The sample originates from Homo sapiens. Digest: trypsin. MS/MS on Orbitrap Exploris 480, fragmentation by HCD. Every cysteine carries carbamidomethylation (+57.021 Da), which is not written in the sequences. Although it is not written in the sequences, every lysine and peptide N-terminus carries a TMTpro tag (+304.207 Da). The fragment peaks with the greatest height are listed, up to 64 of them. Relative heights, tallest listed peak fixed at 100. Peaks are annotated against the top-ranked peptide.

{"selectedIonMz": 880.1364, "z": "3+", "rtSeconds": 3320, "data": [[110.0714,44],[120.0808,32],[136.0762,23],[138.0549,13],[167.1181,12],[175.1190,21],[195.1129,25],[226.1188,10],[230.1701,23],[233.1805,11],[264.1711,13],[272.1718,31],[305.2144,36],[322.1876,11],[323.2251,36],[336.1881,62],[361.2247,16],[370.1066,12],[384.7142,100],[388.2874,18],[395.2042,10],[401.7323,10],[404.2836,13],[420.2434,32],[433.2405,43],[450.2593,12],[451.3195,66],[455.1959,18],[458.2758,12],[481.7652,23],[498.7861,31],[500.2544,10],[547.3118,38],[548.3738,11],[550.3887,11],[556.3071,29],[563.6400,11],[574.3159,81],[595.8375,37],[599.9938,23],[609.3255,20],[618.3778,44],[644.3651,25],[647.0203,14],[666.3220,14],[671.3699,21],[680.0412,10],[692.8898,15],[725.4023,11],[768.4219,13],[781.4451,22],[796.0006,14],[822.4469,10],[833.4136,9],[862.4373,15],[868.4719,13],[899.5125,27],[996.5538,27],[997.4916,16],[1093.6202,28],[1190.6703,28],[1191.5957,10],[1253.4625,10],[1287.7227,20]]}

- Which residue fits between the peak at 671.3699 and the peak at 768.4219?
  For a gap of 97.0520, the match is proline (P), with residue mass 97.0528.

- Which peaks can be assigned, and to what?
  175.1190 is y1 +R; 272.1718 is y2 +P; 997.4916 is y9; 1191.5957 is y11 +PP; 420.2434 is b1 +D; 574.3159 is b3 +PG; 671.3699 is b4 +P; 768.4219 is b5 +P; 401.7323 is y8-H3PO4^2; 899.5125 is y9-H3PO4; 450.2593 is y9-H3PO4^2; 498.7861 is y10-H3PO4^2; 1093.6202 is y11-H3PO4; 547.3118 is y11-H3PO4^2; 1190.6703 is y12-H3PO4; 595.8375 is y12-H3PO4^2; 1287.7227 is y13-H3PO4; 644.3651 is y13-H3PO4^2; 692.8898 is y14-H3PO4^2; 556.3071 is b3-H2O; 305.2144 is intact tag

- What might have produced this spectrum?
  * DPGPPPPPPPPPPPPPPPGLS[Phospho]PR, fairly high

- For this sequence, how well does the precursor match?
  The mass error is +7.3 ppm, as the calculated m/z is 880.1300.

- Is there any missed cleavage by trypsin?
  None present.

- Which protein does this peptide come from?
  Homeobox protein Hox-B4 (HOXB4, P17483), residues 70 to 92.